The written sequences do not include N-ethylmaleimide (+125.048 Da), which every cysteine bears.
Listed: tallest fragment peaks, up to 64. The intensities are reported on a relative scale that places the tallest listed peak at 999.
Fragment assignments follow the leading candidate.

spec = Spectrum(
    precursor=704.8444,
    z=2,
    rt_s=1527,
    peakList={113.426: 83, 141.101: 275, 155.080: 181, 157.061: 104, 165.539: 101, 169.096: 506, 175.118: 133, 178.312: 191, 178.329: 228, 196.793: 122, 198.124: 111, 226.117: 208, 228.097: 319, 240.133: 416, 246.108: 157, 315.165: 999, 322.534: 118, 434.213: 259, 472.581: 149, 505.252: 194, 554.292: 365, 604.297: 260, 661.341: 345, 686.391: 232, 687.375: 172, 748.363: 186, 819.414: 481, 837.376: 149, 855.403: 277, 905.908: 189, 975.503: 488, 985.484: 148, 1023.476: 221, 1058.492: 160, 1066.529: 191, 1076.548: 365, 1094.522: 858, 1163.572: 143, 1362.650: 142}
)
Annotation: 315.165 [y4], 554.292 [y7 +PAA], 748.363 [y9 +GH], 819.414 [y10 +A], 975.503 [y12 +GV], 1076.548 [y13 +T], 1163.572 [y14 +S], 661.341 [y16++ +SA], 246.108 [b3 +SSA], 855.403 [b10], 1023.476 [b12 +PA], 1094.522 [b13 +A], 157.061 [b2-H2O], 228.097 [b3-H2O], 837.376 [b10-H2O], 1066.529 [a13], 141.101 [PA-CO internal], 155.080 [PG internal], 169.096 [PA internal], 226.117 [APG internal], 240.133 [PAA internal]
Putative peptide: SSASTGVAGHPAAPGAA
Reliability: 0.99
Lower-ranked matches: none in contention
PTMs: none; Chemical formula: C58H93N19O22; Precursor error: -0.0 ppm; Share of listed intensity explained: 71%; Cleavages seen: 9 of 16; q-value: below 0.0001; Protein: BY PROTMAP: gi|647401328|emb|CDR47500.1| RHTO0S14e04324g1_1 [Rhodosporidium toruloides] (FGENESH: predicted gene_2.675, A0A0K3CAS6); Protein's organism: Rhodotorula toruloides; Neutral mass: 1407.674 Da; Cleavage: one end was not made by the enzyme

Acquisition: Species listed for the study: Yarrowia lipolytica and Rhodotorula toruloides. The sample: strain: IFO0880; material: cells; method: label-free data-dependent acquisition, Orbitrap Fusion Lumos. Proteins were digested with trypsin. Fragmented using HCD.